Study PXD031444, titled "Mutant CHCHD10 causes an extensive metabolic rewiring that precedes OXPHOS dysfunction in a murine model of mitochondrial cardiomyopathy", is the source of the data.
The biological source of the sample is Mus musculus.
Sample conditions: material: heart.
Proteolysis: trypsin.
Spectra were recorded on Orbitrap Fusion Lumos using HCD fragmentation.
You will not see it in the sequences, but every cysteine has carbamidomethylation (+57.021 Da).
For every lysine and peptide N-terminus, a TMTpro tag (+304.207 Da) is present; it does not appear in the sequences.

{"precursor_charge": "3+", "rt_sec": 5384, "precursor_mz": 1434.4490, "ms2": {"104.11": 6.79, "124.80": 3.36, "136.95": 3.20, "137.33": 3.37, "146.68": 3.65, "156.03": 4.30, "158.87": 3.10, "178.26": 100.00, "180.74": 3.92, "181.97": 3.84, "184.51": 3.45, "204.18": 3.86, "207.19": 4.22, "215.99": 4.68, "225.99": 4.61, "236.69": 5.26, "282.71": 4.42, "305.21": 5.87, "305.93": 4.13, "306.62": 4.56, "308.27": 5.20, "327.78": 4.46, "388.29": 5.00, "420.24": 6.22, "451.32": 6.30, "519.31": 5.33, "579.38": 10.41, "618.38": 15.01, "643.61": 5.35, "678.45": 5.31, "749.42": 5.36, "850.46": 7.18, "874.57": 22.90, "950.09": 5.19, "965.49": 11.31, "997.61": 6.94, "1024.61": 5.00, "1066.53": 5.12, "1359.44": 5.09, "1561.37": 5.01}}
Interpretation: DVVMTDTSITEEQAGPGEPAAPFFISKPVVQK (0.90)
Modifications: only the fixed ones | Molecular formula: C175[13C]21H313N39[15N]6O59S | Monoisotopic mass: 4300.3123 Da | Precursor error: +3.0 ppm | Cleavages seen: 11 of 31 | Organism: Mus musculus | Precursor neutral mass: 4300.325 Da | Order not fixed by the main ion series: S8-K27, P28-V29
Fragment ions: 305.21 = intact tag; 420.24 = b1; 451.32 = y1; 519.31 = b2; 579.38 = y2; 618.38 = b3; 678.45 = y3; 749.42 = b4; 850.46 = b5; 874.57 = y5; 965.49 = b6; 1024.61 = internal PFFISK; 1066.53 = b7